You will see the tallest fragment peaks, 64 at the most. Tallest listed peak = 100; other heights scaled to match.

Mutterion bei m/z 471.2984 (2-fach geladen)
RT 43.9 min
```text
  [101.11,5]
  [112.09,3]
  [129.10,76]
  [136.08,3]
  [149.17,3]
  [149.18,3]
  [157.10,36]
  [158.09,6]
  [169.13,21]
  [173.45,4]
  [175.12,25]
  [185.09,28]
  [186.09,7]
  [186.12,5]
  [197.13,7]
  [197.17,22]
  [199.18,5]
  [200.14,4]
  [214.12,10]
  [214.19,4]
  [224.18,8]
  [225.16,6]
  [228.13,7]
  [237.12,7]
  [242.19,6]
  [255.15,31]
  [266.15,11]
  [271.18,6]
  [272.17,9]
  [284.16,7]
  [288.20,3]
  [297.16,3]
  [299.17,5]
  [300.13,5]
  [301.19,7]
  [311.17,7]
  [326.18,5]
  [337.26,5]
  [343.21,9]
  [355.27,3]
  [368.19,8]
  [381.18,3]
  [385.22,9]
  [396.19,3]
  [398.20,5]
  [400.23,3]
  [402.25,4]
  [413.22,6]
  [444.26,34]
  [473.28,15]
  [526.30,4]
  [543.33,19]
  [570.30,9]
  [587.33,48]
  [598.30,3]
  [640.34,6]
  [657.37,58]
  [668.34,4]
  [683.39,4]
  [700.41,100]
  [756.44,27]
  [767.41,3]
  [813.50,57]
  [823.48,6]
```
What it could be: {"KLINANIR": "99%"}
Error: +0.5 ppm
Share of listed intensity explained: 40%
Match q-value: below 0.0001
Organism: Fusobacterium nucleatum
Neutral mass: 940.582 Da
Order not fixed by the main ion series: none
Fragment assignments: 101.11 = a1; 112.09 = R-NH3 immonium; 158.09 = y1-NH3; 175.12 = y1; 214.19 = a2; 224.18 = b2-H2O; 225.16 = b2-NH3; 242.19 = b2; 271.18 = y2-NH3; 288.20 = y2; 299.17 = INA internal; 300.13 = NAN internal; 337.26 = b3-H2O; 355.27 = b3; 385.22 = y3-NH3; 402.25 = y3; 413.22 = INAN internal; 473.28 = y4; 570.30 = y5-NH3; 587.33 = y5; 683.39 = y6-NH3; 700.41 = y6; 813.50 = y7
Apparently also in the isolation window: SPVNVTAPR, 2+, precursor 470.76. Ions: 185.09 = b2; 272.17 = y2; 284.16 = b3; 343.21 = y3; 398.20 = b4; 444.26 = y4; 543.33 = y5; 657.37 = y6; 756.44 = y7

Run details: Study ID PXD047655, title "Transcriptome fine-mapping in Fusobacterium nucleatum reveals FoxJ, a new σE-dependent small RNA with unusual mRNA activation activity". Source organism: Fusobacterium nucleatum subsp. nucleatum ATCC 23726. Recorded for this sample: strain: ATCC 23726; material: cells; genome: NZ_CP028109.1. Enzymatic digestion was performed using trypsin. MS instrument: Orbitrap Fusion | fragmentation: HCD.